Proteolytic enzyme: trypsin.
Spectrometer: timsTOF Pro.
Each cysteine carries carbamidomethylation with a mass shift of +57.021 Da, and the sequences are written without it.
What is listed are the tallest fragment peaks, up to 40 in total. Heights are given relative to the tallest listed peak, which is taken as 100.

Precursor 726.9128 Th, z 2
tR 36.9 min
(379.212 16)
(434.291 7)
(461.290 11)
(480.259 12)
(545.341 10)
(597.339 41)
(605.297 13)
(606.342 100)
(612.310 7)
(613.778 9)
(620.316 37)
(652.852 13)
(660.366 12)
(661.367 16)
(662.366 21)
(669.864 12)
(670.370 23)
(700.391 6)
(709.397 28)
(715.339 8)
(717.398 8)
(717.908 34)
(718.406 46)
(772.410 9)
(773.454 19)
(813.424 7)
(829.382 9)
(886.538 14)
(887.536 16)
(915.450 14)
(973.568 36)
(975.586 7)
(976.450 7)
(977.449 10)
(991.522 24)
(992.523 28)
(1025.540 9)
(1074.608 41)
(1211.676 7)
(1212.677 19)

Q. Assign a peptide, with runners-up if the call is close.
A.
1. LQHTSLLDELKR, very strong, 99%

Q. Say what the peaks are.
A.
y10++: 606.34
parent-NH3++: 718.41
y10-H2O++: 597.34
y9: 1074.61
y8: 973.57
parent-H2O++: 717.91
y11++: 670.37
b6-H2O: 662.37
y6: 773.45
b3: 379.21
y11-H2O++: 661.37
y7: 886.54
y5: 660.37
b4: 480.26
y4: 545.34
y10: 1211.68

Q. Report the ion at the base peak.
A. You are looking at y10++ at m/z 606.342, which corresponds to the last 10 residues (HTSLLDELKR), charge 2+.